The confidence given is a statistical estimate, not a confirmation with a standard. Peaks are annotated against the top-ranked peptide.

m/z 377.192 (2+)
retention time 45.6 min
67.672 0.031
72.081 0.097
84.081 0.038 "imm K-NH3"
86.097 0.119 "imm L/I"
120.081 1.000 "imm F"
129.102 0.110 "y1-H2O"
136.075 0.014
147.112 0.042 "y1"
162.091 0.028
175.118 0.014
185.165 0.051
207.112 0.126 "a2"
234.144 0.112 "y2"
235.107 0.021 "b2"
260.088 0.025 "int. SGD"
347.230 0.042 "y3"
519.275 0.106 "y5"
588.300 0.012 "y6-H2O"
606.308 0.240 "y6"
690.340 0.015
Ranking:
1. FSGDLSK | confident
Calculated mass: 752.3705 Da
Cleavages seen: 5 of 6
Source protein: Inosine-5'-monophosphate dehydrogenase (guaB, Q88P22)
Protein positions: 342-348
Protein's organism: Pseudomonas putida

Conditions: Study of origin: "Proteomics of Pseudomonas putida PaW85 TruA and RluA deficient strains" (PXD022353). Sampled organism(s): Pseudomonas putida KT2440. Conditions of this sample: strain: PaW85 (KT2440 isogenic); material: whole cells; genotype: rluA deletion; medium: M9 glucose + casamino acids; time: mid-log phase. Digest: trypsin. Tandem mass spectra were obtained on LTQ Orbitrap XL.